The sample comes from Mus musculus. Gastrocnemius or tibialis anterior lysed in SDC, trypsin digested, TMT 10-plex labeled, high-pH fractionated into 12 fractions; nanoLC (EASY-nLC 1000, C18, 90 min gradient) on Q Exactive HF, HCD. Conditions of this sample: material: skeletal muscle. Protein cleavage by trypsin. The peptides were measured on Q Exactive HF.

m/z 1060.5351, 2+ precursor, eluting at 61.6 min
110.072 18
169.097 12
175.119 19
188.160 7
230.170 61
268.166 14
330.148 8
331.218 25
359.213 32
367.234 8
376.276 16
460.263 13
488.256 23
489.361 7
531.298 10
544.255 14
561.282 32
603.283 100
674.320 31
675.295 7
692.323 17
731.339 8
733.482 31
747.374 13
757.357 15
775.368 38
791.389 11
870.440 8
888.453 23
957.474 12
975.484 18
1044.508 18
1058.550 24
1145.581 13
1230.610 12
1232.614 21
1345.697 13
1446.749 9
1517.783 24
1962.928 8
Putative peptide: [+229.1629]-EEDATLSSPAVVMPTMGR
How sure: 99%
Chemical formula: C86[13C]4H151N22[15N]O31S2
Mass error: +3.0 ppm
Matched intensity: 87%
Bond coverage: 13 of 17
Residues the ladder does not order: P9-A10, P14-G17
Annotation: b3 603.283, intact tag 230.170, b5 775.368, y5 561.282, b1 359.213, b4 674.320, a1 331.218, y10 1058.550, y15 1517.783, b2 488.256, b6 888.453, y12 1232.614, y1 175.119, b8-H2O 1044.508, b7 975.484, y6 692.323, b5-H2O 757.357, y5-NH3 544.255, int(PAV) 268.166, a2 460.263, y11 1145.581, y13 1345.697, a5 747.374, b7-H2O 957.474, b10 1230.610, int(PA) 169.097, y7 791.389, y14 1446.749, b6-H2O 870.440, int(MPT) 330.148, int(PAVV) 367.234, y6-NH3 675.295